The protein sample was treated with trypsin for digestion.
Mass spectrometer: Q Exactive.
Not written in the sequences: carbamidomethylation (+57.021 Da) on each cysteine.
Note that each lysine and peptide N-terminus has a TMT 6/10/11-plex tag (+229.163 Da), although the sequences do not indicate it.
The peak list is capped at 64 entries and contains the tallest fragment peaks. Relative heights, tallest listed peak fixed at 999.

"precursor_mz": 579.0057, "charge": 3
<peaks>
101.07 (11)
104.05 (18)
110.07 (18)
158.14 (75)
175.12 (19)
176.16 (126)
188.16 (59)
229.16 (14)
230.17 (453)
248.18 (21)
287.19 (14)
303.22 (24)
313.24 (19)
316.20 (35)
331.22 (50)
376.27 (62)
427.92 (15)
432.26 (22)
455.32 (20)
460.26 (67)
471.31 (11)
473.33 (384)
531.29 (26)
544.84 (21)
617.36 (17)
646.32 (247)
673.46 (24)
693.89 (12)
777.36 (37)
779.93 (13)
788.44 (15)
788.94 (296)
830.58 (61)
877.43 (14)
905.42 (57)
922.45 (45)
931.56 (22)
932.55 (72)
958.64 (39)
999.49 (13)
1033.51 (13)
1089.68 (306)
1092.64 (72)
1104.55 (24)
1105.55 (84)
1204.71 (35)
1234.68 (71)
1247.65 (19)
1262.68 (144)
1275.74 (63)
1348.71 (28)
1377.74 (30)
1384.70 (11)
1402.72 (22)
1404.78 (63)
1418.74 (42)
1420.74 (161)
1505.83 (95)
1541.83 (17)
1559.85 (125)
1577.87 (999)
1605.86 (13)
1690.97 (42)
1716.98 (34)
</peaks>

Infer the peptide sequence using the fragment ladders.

A precursor at m/z 579.0057 with charge 3+ means a neutral mass of 1733.995 Da.

y ions in order from the C-terminus, measured from water plus a proton (19.018):
y1 376.27: +357.25 = K(+229.16)
y2 473.33: +97.06 = P
y3 830.58: +357.25 = K(+229.16)
y4 958.64: +128.06 = Q
y5 1089.68: +131.04 = M
y6 1204.71: +115.03 = D
y7 1275.74: +71.03 = A
y8 1404.78: +129.04 = E
Remaining mass between the last y ion and MH+: 330.22 = T with the terminal +229.16

b series, read from the N-terminus, starting from a proton (1.007):
b1 331.22: +330.21 = T with the terminal +229.16
b2 460.26: +129.04 = E
b3 531.29: +71.03 = A
b4 646.32: +115.03 = D
b5 777.36: +131.04 = M
b6 905.42: +128.06 = Q
b7 1262.68: +357.26 = K(+229.16)
End of the b ladder to MH+ - H2O: 454.31 = a gap (could be K(+229.16) + P, in either order)

The match is the peptide TEADMQKPK. Its calculated mass is 1733.995 Da.

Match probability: 99%
Peaks accounted for:
* 230.17 = tag ion
* 473.33 = y2
* 1089.68 = y5
* 646.32 = b4
* 1262.68 = b7
* 1234.68 = a7
* 460.26 = b2
* 1404.78 = y8
* 1275.74 = y7
* 376.27 = y1
* 830.58 = y3
* 905.42 = b6
* 331.22 = b1
* 958.64 = y4
* 777.36 = b5
* 1204.71 = y6
* 531.29 = b3
* 303.22 = a1
* 432.26 = a2
* 455.32 = y2-H2O
* 104.05 = immonium M
* 617.36 = internal-MQK
* 877.43 = a6
* 693.89 = y8-H2O++
* 101.07 = immonium Q
* 471.31 = y4-NH3++